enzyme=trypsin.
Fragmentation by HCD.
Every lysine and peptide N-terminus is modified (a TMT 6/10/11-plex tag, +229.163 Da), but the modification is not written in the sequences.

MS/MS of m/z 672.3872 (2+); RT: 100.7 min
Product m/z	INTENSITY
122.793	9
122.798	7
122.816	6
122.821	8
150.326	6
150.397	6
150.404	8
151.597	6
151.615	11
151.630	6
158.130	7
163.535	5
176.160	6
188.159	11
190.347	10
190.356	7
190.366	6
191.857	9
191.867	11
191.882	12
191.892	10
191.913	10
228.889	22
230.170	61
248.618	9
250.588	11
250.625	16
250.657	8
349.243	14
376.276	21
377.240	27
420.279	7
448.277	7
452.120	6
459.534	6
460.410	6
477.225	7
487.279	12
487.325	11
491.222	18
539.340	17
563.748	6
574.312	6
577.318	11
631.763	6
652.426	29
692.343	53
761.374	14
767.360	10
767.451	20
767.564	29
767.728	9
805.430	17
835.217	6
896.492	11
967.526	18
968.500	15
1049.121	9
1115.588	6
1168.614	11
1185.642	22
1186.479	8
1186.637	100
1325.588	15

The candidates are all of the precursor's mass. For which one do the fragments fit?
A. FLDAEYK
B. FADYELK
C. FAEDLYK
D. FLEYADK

C
Match counts for b and y ions: 6 for A, 6 for B, 12 for C and 4 for D.

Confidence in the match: confident
Interpreted peaks:
* 230.170 = cleaved tag
* 692.343 = b4
* 652.426 = y3
* 377.240 = b1
* 376.276 = y1
* 767.451 = y4
* 967.526 = y6
* 805.430 = b5
* 539.340 = y2
* 968.500 = b6
* 349.243 = a1
* 577.318 = b3
* 896.492 = y5
* 448.277 = b2
* 420.279 = a2